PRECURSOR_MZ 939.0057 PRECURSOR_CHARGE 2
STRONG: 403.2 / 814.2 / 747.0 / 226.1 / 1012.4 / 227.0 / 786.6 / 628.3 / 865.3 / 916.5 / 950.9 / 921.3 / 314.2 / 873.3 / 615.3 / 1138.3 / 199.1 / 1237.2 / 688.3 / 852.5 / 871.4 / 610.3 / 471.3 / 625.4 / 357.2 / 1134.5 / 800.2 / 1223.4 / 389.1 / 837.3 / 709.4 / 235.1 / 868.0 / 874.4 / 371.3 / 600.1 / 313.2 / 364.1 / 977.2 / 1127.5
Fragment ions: 403.2 y(4)+ | 628.3 y(6)+ +PK | 1012.4 y(10)+ | 688.3 y(13)++ +LLH | 389.1 b(4)+ | 615.3 b(6)+ +LL | 865.3 b(8)+ +LH
Candidate: STAELLLHPSSLPKPESA
Confidence in the match: 90%
Mass error: +1.4 ppm
Explained intensity: 22%
Backbone bonds with an ion: 6 of 17
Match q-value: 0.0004
Source protein: ATP-dependent Clp protease ATP-binding subunit ClpX (clpX, Q118P6)
Position in protein: 432-449
Organism: Trichodesmium erythraeum
Stretches of unproven order: S1-E4, L7-H8, P9-L12, P13-K14, P15-A18

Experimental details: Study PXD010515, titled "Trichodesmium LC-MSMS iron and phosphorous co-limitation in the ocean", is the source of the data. Sample source (organism): Trichodesmium erythraeum IMS101. Conditions of this sample: strain: IMS101. Proteins were subjected to digestion with trypsin. The measurements were made on Orbitrap Fusion. MS2 resolution: low (0.5 m/z tolerance).